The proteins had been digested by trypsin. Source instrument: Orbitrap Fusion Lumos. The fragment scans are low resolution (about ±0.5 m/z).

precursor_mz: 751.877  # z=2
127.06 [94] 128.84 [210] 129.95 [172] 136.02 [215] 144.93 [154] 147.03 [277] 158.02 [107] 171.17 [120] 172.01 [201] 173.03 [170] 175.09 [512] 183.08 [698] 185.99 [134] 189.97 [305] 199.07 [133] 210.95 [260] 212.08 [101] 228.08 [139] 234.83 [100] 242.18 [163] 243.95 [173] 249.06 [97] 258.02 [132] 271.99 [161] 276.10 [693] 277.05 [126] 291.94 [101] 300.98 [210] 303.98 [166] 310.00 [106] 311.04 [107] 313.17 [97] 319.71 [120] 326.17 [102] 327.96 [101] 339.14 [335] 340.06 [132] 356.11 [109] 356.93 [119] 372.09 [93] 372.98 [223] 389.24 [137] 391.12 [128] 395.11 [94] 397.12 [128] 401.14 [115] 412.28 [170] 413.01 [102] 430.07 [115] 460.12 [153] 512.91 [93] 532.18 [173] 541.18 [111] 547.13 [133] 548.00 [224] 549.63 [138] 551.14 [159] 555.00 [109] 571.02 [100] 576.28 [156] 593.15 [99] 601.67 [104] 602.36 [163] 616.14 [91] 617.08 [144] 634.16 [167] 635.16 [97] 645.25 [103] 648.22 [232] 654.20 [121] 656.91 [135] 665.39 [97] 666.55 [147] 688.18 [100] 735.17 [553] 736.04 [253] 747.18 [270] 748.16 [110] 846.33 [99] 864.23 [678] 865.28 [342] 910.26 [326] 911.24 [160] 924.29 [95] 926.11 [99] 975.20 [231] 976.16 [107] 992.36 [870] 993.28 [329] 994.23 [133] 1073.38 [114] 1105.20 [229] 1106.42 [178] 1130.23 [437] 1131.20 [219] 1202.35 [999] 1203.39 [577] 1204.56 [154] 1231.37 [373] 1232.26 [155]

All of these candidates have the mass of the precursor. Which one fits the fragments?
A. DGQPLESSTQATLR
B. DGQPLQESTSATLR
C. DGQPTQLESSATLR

DGQPLQESTSATLR, option B. b and y ions matched: 10 for A, 14 for B and 11 for C.

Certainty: very strong
Labelled peaks:
144.93	a2
175.09	y1
300.98	b3
460.12	y4
547.13	y5
601.67	y11 2+
648.22	y6
735.17	y7
736.04	y7 iso1
864.23	y8
865.28	y8 iso1
992.36	y9
993.28	y9 iso1
1202.35	y11
1203.39	y11 iso1